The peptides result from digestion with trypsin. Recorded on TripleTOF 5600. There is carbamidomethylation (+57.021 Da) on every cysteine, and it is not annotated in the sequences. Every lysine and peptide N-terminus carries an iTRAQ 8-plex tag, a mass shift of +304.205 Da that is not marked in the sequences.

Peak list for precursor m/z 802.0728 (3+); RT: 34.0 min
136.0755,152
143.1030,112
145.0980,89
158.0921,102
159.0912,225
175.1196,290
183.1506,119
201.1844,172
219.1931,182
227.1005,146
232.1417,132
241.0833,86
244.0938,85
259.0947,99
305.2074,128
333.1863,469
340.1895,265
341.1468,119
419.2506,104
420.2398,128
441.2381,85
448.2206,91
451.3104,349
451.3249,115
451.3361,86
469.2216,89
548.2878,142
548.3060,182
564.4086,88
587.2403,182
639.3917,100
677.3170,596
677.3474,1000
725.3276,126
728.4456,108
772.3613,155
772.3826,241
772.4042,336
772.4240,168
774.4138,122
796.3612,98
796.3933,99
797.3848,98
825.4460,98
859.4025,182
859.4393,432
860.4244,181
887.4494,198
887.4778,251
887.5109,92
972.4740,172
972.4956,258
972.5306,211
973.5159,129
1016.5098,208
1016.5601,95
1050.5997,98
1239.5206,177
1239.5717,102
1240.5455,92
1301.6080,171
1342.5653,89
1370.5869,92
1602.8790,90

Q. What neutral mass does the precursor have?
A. It comes to 2403.197 Da, via (m/z − 1.00728) × 3.

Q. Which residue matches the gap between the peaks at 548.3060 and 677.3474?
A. A residue mass of 129.0426, that of glutamate (E), matches the observed gap of 129.0414.

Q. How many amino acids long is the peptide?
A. Residues: 20.

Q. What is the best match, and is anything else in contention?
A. {"GGEEPIEESSILSPVQDGTR": "99%"}

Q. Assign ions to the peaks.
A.
y1+: 175.1196
y3+: 333.1863
y4+: 448.2206
y7+: 772.4042
y8+: 859.4393
y9+: 972.4956
b2+: 419.2506
b3+: 548.3060
b4+: 677.3474
b6+: 887.4778
b7+: 1016.5098
y1-NH3+: 158.0921
b10-H2O+: 1301.6080
prec-NH3+++: 796.3933
int(EPI): 340.1895

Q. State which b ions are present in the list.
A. b2, b3, b4, b6 and b7.

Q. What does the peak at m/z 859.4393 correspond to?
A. The ion observed at m/z 859.4393 is y8+. It represents the last 8 residues (SPVQDGTR), charge 1+.